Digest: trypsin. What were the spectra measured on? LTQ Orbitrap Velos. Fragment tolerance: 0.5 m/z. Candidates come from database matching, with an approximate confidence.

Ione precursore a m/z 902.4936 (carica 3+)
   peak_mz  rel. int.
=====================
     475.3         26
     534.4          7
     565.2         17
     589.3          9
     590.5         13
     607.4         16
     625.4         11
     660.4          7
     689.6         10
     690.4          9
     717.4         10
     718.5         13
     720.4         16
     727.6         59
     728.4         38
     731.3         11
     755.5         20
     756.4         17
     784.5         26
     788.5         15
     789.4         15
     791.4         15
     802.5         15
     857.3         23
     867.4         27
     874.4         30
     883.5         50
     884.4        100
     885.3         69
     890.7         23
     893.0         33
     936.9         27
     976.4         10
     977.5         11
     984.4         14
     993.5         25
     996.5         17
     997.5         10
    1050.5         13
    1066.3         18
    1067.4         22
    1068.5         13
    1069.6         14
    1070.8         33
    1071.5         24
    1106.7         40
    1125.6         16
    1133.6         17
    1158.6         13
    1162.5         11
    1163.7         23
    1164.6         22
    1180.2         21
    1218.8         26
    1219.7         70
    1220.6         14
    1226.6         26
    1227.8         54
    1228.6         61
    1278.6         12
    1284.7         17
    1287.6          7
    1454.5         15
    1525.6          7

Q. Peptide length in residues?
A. Peptide length = 23 residues.

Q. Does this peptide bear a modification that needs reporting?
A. Yes, specifically a SILAC label on K19 and a SILAC label on K23.

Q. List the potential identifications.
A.
1. HIQDAPEEFISELAEYLIK[+4.0251]PLNK[+4.0251] (99%)

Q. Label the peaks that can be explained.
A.
- 475.3: y4+
- 607.4: y5+
- 720.4: y6+
- 996.5: y8+
- 1125.6: y9+
- 1525.6: y13+
- 1070.8: y18++
- 1106.7: y19++
- 1228.6: y21++
- 1284.7: y22++
- 565.2: b5+
- 791.4: b7+
- 1067.4: b9+
- 534.4: b9++
- 755.5: b13++
- 936.9: b16++
- 993.5: b17++
- 1278.6: b22++
- 1162.5: b10-H2O+
- 625.4: b11-H2O++
- 1050.5: b9-NH3+ or b18++
- 997.5: y8+ isotope
- 1068.5: b9+ isotope

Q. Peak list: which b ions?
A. b5, b7, b9, b13, b16, b17 and b22.

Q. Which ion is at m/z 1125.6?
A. Ion: y9+. m/z: 1125.6. Corresponds to the last 9 residues (EYLIKPLNK), charge 1+.

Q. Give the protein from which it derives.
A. E3 UFM1-protein ligase 1 (UFL1, O94874), residues 489 to 511.

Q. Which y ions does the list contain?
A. y4, y5, y6, y8, y9, y13, y18, y19, y21 and y22.